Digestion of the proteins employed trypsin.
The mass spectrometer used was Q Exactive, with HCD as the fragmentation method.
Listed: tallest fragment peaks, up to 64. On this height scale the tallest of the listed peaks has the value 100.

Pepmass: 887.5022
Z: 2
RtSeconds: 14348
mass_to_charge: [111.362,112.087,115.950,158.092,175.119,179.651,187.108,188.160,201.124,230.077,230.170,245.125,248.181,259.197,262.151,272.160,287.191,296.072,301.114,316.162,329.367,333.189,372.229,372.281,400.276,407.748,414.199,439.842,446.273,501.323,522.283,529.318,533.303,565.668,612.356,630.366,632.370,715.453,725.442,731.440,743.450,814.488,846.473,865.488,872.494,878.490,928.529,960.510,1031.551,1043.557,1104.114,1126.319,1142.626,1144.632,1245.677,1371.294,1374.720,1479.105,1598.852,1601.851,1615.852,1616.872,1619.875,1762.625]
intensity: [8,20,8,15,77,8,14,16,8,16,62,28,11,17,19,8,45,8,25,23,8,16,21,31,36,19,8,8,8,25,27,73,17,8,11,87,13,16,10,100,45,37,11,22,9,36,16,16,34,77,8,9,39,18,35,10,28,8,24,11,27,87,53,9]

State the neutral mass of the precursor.
1772.990 Da, the result of (m/z minus 1.00728) times 2.

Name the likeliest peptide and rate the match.
  [TMT6plex]-GLETIANDVVSLASR	99%

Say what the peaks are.
175.119,y1
262.151,y2
333.189,y3
446.273,y4
533.303,y5
632.370,y6
731.440,y7
846.473,y8
960.510,y9
1031.551,y10
1144.632,y11
1245.677,y12
1374.720,y13
287.191,b1
400.276,b2
529.318,b3
630.366,b4
743.450,b5
814.488,b6
928.529,b7
1043.557,b8
1142.626,b9
158.092,y1-NH3
245.125,y2-NH3
316.162,y3-NH3
612.356,b4-H2O
725.442,b5-H2O
259.197,a1
372.281,a2
501.323,a3
715.453,a5
878.490,prec-H2O²⁺
187.108,int. VS
201.124,int. SL
230.077,int. ND
272.160,int. SLA
301.114,int. AND
414.199,int. IAND
112.087,immonium R-NH3
230.170,cleaved tag